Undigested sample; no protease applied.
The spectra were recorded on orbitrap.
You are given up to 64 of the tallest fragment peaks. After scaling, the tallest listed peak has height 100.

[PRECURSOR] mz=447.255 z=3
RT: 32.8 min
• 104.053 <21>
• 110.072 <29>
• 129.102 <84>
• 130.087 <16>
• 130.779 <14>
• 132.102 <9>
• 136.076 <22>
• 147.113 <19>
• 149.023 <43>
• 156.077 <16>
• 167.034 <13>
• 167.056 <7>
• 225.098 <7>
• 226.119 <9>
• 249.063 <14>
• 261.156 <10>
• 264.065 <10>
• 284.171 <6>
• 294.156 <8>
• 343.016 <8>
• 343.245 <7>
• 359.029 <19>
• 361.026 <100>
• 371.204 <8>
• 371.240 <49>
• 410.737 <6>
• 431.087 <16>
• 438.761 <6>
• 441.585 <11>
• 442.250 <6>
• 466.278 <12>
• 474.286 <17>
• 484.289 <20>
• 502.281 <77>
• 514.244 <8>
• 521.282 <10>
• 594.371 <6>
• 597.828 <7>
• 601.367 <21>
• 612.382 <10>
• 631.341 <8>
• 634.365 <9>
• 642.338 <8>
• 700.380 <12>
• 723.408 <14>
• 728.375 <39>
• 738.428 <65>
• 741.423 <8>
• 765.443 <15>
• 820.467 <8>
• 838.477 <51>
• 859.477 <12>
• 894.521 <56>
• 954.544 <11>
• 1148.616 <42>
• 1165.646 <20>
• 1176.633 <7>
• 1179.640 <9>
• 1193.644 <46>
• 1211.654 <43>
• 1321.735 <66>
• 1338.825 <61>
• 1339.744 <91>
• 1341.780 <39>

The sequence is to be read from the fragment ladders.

The precursor at m/z 447.255, charge 3+, has a neutral mass of 1338.743 Da.

y series read C-terminus first; origin at water plus a proton (19.018):
y1 147.113: +128.095 = K
y2 284.171: +137.058 = H
y3 371.204: +87.033 = S
y4 484.289: +113.085 = L/I
y5 612.382: +128.093 = K
y6 741.423: +129.041 = E
y7 838.477: +97.054 = P
From the last y ion up to MH+: 501.27 = a stretch of undetermined residues

Take a proton (1.007) as the start and read the b series from the N-terminus:
b? 371.240: +370.233 = a stretch of undetermined residues
b? 502.281: +131.041 = M
b? 728.375: +226.094 = a gap, perhaps E + P
b? 1193.644: +465.269 = a stretch of undetermined residues
Spacing between the final b ion and MH+ minus water: 128.10 = K

These singly charged ions give only part of the sequence: [370.233]MPEKLSHK. L = Leu or Ile.

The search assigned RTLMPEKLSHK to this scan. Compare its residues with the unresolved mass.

370.233 Da is RTL, whose residues add up to 370.233.
Calculated mass 1338.744 Da; observed 1338.743 Da.

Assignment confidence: secure
Ion assignments:
  147.113 y1
  284.171 y2
  371.204 y3
  484.289 y4
  612.382 y5
  741.423 y6
  838.477 y7
  371.240 b3
  502.281 b4
  728.375 b6
  1193.644 b10
  129.102 y1-H2O
  130.087 y1-NH3
  466.278 y4-H2O
  594.371 y5-H2O
  723.408 y6-H2O
  820.467 y7-H2O
  410.737 y7-H2O^2
  1165.646 y10-H2O
  343.245 a3
  474.286 a4
  700.380 a6
  1339.744 p
  104.053 M immonium
  110.072 H immonium